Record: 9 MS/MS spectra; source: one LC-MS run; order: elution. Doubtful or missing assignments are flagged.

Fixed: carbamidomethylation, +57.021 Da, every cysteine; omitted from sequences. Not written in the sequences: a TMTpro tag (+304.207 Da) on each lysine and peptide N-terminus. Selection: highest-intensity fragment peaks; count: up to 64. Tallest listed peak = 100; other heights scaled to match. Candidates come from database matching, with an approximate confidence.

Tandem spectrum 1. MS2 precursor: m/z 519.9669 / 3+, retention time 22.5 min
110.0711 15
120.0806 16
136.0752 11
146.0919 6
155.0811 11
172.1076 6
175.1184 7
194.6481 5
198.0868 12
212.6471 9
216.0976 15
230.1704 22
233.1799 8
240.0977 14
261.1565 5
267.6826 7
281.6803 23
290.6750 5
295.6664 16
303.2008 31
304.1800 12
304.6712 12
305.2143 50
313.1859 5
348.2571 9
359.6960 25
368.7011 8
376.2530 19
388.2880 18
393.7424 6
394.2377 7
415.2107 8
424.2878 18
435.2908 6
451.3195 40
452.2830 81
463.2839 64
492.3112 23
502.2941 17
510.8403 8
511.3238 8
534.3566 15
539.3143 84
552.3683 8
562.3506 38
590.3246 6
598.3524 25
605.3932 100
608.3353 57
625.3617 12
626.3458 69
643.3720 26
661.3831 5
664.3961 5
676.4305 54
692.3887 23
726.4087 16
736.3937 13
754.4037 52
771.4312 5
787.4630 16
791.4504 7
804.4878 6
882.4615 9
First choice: FSSQQAAT[Dehydrated]K [very likely, 90%]
PTMs: dehydration on T8
Mass error: -1.2 ppm
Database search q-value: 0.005
From protein: PC4 and SFRS1-interacting protein (PSIP1, O75475)
Residues the ladder does not order: none
Fragment matches:
120.0806	F immonium
155.0811	internal AT[Dehydrated]
198.0868	internal SQ-H2O
216.0976	internal SQ
267.6826	y2^2+
303.2008	y3^2+
305.2143	intact tag
393.7424	y5-H2O^2+
394.2377	y5-NH3^2+
424.2878	a1
451.3195	y1
452.2830	b1
511.3238	a2
534.3566	y2
539.3143	b2
598.3524	a3
605.3932	y3
608.3353	b3-H2O
626.3458	b3
676.4305	y4
726.4087	a4
736.3937	b4-H2O
754.4037	b4
787.4630	y5-NH3
804.4878	y5
882.4615	b5

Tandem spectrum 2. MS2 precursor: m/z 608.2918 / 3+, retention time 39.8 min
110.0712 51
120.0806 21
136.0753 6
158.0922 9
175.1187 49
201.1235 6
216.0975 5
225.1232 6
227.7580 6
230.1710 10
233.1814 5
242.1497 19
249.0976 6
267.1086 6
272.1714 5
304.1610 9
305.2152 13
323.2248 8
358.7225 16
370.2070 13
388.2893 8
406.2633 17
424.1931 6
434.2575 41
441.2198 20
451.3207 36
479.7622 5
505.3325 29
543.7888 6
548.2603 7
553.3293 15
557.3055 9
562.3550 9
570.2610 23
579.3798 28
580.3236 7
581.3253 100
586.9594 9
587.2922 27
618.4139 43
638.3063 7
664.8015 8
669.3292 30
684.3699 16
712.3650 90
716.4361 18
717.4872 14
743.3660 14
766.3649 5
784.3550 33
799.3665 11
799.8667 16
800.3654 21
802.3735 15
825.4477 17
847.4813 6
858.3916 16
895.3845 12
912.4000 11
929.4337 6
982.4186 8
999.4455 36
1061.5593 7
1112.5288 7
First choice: unknown

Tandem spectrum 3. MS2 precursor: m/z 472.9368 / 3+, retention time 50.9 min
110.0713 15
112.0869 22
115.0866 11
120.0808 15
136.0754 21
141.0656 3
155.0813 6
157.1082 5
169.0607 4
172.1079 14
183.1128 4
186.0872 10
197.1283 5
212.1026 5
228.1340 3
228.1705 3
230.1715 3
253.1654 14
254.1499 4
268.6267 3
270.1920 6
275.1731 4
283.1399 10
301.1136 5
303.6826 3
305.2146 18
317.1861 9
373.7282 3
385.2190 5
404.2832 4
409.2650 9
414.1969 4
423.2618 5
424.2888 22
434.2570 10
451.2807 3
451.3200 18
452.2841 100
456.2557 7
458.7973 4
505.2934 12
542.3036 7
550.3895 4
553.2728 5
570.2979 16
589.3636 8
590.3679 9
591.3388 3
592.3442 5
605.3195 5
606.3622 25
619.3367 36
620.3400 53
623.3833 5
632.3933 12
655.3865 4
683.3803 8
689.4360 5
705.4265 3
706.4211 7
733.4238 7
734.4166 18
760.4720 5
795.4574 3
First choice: no reliable match

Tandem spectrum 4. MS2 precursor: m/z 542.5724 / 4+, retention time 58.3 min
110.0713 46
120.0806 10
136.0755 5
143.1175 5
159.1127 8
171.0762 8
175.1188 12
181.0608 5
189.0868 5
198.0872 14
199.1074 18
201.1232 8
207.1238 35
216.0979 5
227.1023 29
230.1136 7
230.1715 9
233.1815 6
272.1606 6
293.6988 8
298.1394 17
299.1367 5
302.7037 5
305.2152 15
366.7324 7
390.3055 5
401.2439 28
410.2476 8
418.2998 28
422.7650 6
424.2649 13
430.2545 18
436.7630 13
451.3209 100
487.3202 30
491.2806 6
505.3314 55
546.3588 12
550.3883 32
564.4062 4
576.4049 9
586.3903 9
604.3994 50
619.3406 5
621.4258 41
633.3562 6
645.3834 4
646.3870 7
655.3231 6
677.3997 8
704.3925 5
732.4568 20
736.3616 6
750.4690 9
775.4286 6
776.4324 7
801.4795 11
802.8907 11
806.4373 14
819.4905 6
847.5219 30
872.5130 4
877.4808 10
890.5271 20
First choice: LSVQSAISTQPEAVK picked at isotope +1 [near certain, 99%]
PTMs: only the fixed ones
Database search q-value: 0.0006
From protein: Microtubule-actin cross-linking factor 1, isoforms 1/2/3/4/5 (MACF1, Q9UPN3)
Residues the ladder does not order: I7-Q10
Fragment matches:
171.0762	internal ST-H2O
189.0868	internal ST
198.0872	internal QS-H2O
199.1074	internal PE-CO
201.1232	internal IS
216.0979	internal QS
227.1023	internal PE
230.1136	internal TQ
272.1606	internal SAI
298.1394	internal PEA
302.7037	y3-NH3^2+
305.2152	intact tag
366.7324	y4-H2O^2+
390.3055	a1
418.2998	b1
424.2649	y5^2+
451.3209	y1
487.3202	b2-H2O
505.3314	b2
550.3883	y2
576.4049	a3
586.3903	b3-H2O
604.3994	b3
621.4258	y3
732.4568	b4
750.4690	y4
801.4795	b5-H2O
819.4905	b5
847.5219	y5
872.5130	b6-H2O
890.5271	b6

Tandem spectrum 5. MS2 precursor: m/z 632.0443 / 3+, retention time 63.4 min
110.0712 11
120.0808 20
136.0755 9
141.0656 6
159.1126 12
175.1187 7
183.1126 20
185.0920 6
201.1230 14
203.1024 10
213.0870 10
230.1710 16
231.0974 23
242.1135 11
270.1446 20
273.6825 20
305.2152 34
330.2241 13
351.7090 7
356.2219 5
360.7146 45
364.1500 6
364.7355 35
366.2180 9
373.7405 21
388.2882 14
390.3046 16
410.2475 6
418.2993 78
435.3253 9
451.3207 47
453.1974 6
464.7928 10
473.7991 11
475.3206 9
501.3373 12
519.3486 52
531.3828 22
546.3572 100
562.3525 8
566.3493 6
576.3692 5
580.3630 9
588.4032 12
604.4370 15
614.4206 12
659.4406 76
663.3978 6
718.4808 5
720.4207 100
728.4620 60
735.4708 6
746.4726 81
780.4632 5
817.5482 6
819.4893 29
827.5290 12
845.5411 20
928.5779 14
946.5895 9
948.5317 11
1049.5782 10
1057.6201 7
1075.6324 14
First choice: LQLSVTEVGT[Dehydrated]EK [very likely, 85%] / another sequence or form [long shot, 15%]
PTMs: dehydration on T10
Mass error: +2.2 ppm
From protein: Afadin (AFDN, P55196)
Residues the ladder does not order: none
Fragment matches:
141.0656	internal GT[Dehydrated]
183.1126	internal LS-H2O
185.0920	internal T[Dehydrated]E-CO
201.1230	internal LS
203.1024	internal TE-CO
213.0870	internal T[Dehydrated]E
231.0974	internal TE
305.2152	intact tag
351.7090	y4-H2O^2+
360.7146	y4^2+
390.3046	a1
410.2475	y5^2+
418.2993	b1
451.3207	y1
546.3572	b2
562.3525	y2-H2O
580.3630	y2
659.4406	b3
663.3978	y3
718.4808	a4
720.4207	y4
728.4620	b4-H2O
746.4726	b4
817.5482	a5
819.4893	y5
827.5290	b5-H2O
845.5411	b5
928.5779	b6-H2O
946.5895	b6
948.5317	y6
1049.5782	y7
1057.6201	b7-H2O
1075.6324	b7

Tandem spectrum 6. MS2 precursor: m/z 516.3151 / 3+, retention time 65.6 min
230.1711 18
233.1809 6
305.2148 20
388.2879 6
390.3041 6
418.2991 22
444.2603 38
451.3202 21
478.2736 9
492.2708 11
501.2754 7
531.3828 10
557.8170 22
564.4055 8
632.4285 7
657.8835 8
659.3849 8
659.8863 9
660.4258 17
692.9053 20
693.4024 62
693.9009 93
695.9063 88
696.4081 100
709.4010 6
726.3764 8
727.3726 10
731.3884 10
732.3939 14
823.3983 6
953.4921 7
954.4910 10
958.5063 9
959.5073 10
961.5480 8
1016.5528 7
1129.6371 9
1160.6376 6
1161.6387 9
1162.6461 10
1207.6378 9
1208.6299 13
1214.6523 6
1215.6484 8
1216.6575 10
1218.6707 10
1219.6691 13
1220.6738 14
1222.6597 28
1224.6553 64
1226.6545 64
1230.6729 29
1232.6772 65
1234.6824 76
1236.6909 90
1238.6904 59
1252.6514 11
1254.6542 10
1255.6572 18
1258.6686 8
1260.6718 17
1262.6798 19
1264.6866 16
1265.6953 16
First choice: LLEATELK, carrying a sodium ion in place of a proton (+21.982 Da) at an undetermined site [toss-up, 40%] / another sequence or form [toss-up, 60%]
Fragment matches:
305.2148	intact tag
390.3041	a1
418.2991	b1
444.2603	y5^2+
451.3202	y1
531.3828	b2
564.4055	y2
632.4285	a3
660.4258	b3
1016.5528	y6
1129.6371	y7

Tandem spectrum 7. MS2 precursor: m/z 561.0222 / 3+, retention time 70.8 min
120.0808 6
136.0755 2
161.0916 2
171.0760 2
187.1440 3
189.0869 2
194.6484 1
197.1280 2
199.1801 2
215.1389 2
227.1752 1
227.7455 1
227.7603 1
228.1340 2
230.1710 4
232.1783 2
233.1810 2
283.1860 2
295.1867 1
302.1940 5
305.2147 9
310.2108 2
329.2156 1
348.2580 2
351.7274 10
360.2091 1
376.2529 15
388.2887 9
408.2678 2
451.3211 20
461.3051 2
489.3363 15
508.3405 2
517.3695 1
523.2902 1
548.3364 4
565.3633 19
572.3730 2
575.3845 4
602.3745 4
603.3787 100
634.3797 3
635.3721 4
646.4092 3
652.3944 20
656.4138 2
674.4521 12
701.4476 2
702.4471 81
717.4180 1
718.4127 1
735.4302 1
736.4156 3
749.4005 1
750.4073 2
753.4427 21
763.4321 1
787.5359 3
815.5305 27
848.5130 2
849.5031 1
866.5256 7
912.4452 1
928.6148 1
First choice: ALNVLLTSNK [near certain, 99%]
PTMs: only the fixed ones
Mass error: +1.0 ppm
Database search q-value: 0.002
From protein: Tudor domain-containing protein 3 (TDRD3, Q9H7E2)
Cleavage: one end was not made by the enzyme
Residues the ladder does not order: none
Fragment matches:
161.0916	internal TS-CO
171.0760	internal TS-H2O
187.1440	internal LT-CO
189.0869	internal TS
197.1280	internal LT-H2O
199.1801	internal LL-CO
215.1389	internal LT
227.1752	internal LL
228.1340	internal LN
283.1860	y2^2+
305.2147	intact tag
348.2580	a1
376.2529	b1
451.3211	y1
489.3363	b2
548.3364	y2-NH3
565.3633	y2
575.3845	a3
603.3787	b3
634.3797	y3-H2O
635.3721	y3-NH3
652.3944	y3
674.4521	a4
702.4471	b4
735.4302	y4-H2O
736.4156	y4-NH3
753.4427	y4
787.5359	a5
815.5305	b5
848.5130	y5-H2O
849.5031	y5-NH3
866.5256	y5
928.6148	b6

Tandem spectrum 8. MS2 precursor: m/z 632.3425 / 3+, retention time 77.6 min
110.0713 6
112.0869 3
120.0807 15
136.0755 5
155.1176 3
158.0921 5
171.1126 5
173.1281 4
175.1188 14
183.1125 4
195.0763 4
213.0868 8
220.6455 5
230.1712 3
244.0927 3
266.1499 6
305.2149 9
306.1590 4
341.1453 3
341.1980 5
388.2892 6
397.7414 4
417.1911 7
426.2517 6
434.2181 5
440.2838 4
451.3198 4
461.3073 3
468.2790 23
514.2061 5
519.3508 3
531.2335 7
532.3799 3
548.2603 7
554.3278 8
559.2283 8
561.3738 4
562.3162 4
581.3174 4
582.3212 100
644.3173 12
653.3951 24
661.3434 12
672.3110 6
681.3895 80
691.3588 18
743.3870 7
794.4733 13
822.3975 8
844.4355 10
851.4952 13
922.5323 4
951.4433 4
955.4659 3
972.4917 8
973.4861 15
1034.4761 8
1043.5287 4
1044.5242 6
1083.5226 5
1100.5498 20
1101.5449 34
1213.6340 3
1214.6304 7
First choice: unassigned

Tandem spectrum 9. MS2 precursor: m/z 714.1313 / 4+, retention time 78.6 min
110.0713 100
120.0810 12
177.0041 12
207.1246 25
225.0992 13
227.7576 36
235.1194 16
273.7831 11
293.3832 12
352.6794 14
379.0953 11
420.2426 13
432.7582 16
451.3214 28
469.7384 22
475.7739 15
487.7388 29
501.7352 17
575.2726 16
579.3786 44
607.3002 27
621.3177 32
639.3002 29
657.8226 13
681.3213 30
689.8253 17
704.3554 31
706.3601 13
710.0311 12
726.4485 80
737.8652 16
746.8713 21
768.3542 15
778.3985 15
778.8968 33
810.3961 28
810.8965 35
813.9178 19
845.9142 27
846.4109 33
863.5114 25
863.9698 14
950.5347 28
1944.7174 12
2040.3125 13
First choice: DSNM[Oxidation]PHFQTLQAIVSHFQK picked at isotope +1 [near certain, 99%]
PTMs: oxidation on M4
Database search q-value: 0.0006
From protein: Centrosomal protein of 70 kDa (CEP70, Q8NHQ1)
Residues the ladder does not order: S2-N3, P5-H6, L10-Q11, I13-V14
Fragment matches:
110.0713	H immonium
120.0810	F immonium
207.1246	internal PH-CO
225.0992	internal SH
235.1194	internal PH
420.2426	b1
451.3214	y1
475.7739	y5^2+
501.7352	b6^2+
575.2726	b7^2+
579.3786	y2
621.3177	b3
639.3002	b8^2+
689.8253	b9^2+
704.3554	b4-CH4SO
726.4485	y3
768.3542	b4
810.3961	b11^2+
810.8965	b11^2+ isotope
845.9142	b12^2+
846.4109	b12^2+ isotope
863.5114	y4
950.5347	y5

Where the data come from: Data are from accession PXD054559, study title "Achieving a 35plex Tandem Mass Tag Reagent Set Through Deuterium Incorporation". Source organism: Homo sapiens. Experimental condition: material: cells. Enzymatic digestion was performed using trypsin. The spectra were recorded with HCD fragmentation.